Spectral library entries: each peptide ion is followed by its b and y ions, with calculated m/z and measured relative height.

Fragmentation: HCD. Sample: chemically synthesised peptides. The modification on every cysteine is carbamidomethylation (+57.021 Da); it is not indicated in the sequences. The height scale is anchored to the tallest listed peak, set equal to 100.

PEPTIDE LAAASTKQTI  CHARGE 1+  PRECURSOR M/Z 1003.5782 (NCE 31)
132.1019  3 [y1+], 185.1284  14 [b2+], 256.1656  45 [b3+], 327.2027  33 [b4+],
361.2082  12 [y3+], 414.2347  15 [b5+], 489.3031  53 [y4+], 515.2824  14 [b6+],
590.3508  23 [y5+], 643.3774  36 [b7+], 677.3828  21 [y6+], 748.4199  14 [y7+],
771.4359  100 [b8+], 819.4570  16 [y8+], 872.4836  44 [b9+], 890.4942  9 [y9+]

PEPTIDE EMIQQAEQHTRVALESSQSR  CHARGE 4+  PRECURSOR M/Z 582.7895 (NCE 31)
175.1190  10 [y1+], 261.0904  13 [b2+], 262.1510  3 [y2+], 374.1744  2 [b3+],
390.2096  3 [y3+], 457.5760  3 [y12+++], 477.2416  8 [y4+], 508.2525  3 [b13+++],
543.2764  5 [y14+++], 564.2736  32 [y5+], 566.9554  25 [y15+++], 609.6417  17 [y16+++],
617.3309  17 [y11++], 630.2916  2 [b5+], 646.9828  100 [b17+++], 652.3278  20 [y17+++],
685.8604  20 [y12++], 690.0225  25 [y18+++], 693.3162  17 [y6+], 701.3287  5 [b6+],
749.8896  20 [y13++], 806.4003  10 [y7+], 814.4109  18 [y14++], 849.9295  33 [y15++],
877.4374  7 [y8+], 913.9588  32 [y16++], 969.9705  3 [b17++], 976.5058  3 [y9+],
977.9881  5 [y17++]

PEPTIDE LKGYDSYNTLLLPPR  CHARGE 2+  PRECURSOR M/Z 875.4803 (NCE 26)
175.1190  3 [y1+], 242.1863  18 [b2+], 272.1717  5 [y2+], 299.2078  3 [b3+],
369.2245  100 [y3+], 462.2711  3 [b4+], 482.3085  15 [y4+], 577.2980  13 [b5+],
595.3926  10 [y5+], 664.3301  3 [b6+], 708.4767  5 [y6+], 809.5244  5 [y7+],
818.9383  26 [y14++], 827.3934  4 [b7+], 923.5673  11 [y8+], 941.4363  1 [b8+],
1042.4840  2 [b9+], 1086.6306  7 [y9+], 1155.5681  5 [b10+], 1173.6626  15 [y10+],
1268.6521  10 [b11+], 1288.6896  15 [y11+], 1381.7362  38 [b12+], 1451.7529  4 [y12+],
1508.7744  31 [y13+]

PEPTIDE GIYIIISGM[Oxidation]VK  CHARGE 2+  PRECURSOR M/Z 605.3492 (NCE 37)
147.1128  13 [y1+], 171.1128  24 [b2+], 246.1812  16 [y2+], 334.1761  100 [b3+],
393.2166  7 [y3+], 447.2602  25 [b4+], 450.2381  26 [y4+], 537.2701  55 [y5+],
560.3442  6 [b5+], 650.3542  58 [y6+], 763.4382  57 [y7+], 876.5223  15 [y8+],
1039.5856  6 [y9+]

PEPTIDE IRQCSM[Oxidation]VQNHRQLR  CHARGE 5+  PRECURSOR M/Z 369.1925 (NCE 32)
175.1190  40 [y1+], 199.6292  2 [b3++], 237.1454  5 [y5+++], 270.1924  26 [b2+],
286.6850  8 [y4++], 288.2030  9 [y2+], 323.1605  2 [b5++], 355.2144  27 [y5++],
398.2510  18 [b3+], 412.2359  54 [y6++], 416.2616  20 [y3+], 476.2652  100 [y7++],
525.7994  94 [y8++], 558.2817  3 [b4+], 599.3171  4 [y9++], 645.3137  3 [b5+]

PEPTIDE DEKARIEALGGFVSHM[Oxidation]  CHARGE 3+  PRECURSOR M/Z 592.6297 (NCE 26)
166.0532  46 [y1+], 245.0768  23 [b2+], 303.1122  23 [y2+], 318.6441  8 [y5++],
375.6656  8 [y7++], 390.1442  38 [y3+], 421.7220  23 [b7++], 432.2076  8 [y8++],
457.2405  38 [b8++], 489.2126  31 [y4+], 513.7825  92 [b9++], 542.2933  31 [b10++],
570.8040  15 [b11++], 636.2810  15 [y5+], 644.3383  15 [b12++], 693.3025  38 [y6+],
693.8724  15 [b13++], 702.3586  46 [y13++], 737.3884  15 [b14++], 750.3239  100 [y7+],
766.4061  46 [y14++], 805.9179  23 [b15++], 863.4080  8 [y8+], 913.4738  23 [b8+],
1026.5579  8 [b9+]

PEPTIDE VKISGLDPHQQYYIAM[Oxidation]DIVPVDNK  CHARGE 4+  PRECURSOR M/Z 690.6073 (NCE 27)
147.1128  3 [y1+], 228.1707  5 [b2+], 261.1557  9 [y2+], 286.6556  15 [y5++],
336.1898  3 [y6++], 341.2547  2 [b3+], 376.1827  7 [y3+], 475.2511  3 [y4+],
523.7630  3 [y9++], 559.2816  2 [y10++], 572.3038  100 [y5+], 598.3923  1 [b6+],
602.3276  4 [b11++], 620.9819  3 [b16+++], 659.3243  5 [b17+++], 671.3723  50 [y6+],
683.8593  12 [b12++], 713.4192  31 [b7+], 765.3910  23 [b13++], 784.4564  6 [y7+],
821.9330  34 [b14++], 857.4516  31 [b15++], 899.4833  10 [y8+], 930.9693  9 [b16++],
988.4827  49 [b17++], 1045.0248  7 [b18++], 1046.5187  5 [y9+], 1094.5590  2 [b19++],
1117.5558  2 [y10+], 1366.7114  1 [b12+], 1642.8588  1 [b14+]

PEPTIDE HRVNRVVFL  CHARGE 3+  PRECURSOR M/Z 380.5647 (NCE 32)
132.1019  23 [y1+], 147.5873  2 [b2++], 279.1703  7 [y2+], 294.1673  4 [b2+],
332.1935  100 [b5++], 381.7277  47 [b6++], 431.2619  61 [b7++], 501.8140  4 [y8++],
504.7961  17 [b8++], 507.2786  2 [b4+], 762.4482  1 [b6+], 861.5166  2 [b7+]

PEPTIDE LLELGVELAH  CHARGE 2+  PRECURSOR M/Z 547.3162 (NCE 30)
156.0768  32 [y1+], 227.1139  30 [y2+], 227.1754  100 [b2+], 313.1689  1 [y6++],
340.1979  18 [y3+], 356.2180  61 [b3+], 369.7109  2 [y7++], 434.2322  2 [y8++],
469.2405  29 [y4+], 469.3021  4 [b4+], 490.7742  3 [y9++], 568.3090  13 [y5+],
625.3304  81 [y6+], 738.4145  55 [y7+], 754.4345  1 [b7+], 867.4570  80 [y8+],
980.5411  13 [y9+]

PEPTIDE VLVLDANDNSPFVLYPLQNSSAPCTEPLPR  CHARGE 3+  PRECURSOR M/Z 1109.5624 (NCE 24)
175.1190  1 [y1+], 213.1598  10 [b2+], 272.1717  24 [y2+], 312.2282  12 [b3+],
425.3122  5 [b4+], 482.3085  32 [y4+], 485.2448  25 [y8++], 520.7633  2 [y9++],
611.3511  11 [y5+], 712.3988  4 [y6+], 725.4192  1 [b7+], 728.8461  4 [y13++],
833.9145  83 [y15++], 840.4462  4 [b8+], 872.4294  1 [y7+], 915.4462  37 [y16++],
954.4891  4 [b9+], 969.4822  100 [y8+], 971.9882  5 [y17++], 1040.5193  21 [y9+],
1041.5211  29 [b10+], 1127.5514  22 [y10+], 1143.5830  4 [y20++], 1214.5834  19 [y11+],
1285.6423  14 [b12+], 1328.6263  23 [y12+], 1384.7107  16 [b13+], 1456.6849  6 [y13+],
1497.7948  17 [b14+], 1569.7689  2 [y14+], 1660.8582  18 [b15+], 1666.8218  37 [y15+],
1829.8850  5 [y16+]

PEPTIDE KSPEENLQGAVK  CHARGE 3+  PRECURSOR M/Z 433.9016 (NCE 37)
147.1128  96 [y1+], 157.0972  6 [b3++], 216.1343  18 [b2+], 246.1812  45 [y2+],
286.1397  3 [b5++], 313.1870  8 [b3+], 317.2183  13 [y3+], 374.2398  100 [y4+],
442.2296  19 [b4+], 502.2984  32 [y5+], 571.2722  18 [b5+], 615.3824  12 [y6+],
685.3151  21 [b6+], 729.4254  4 [y7+], 798.3992  14 [b7+]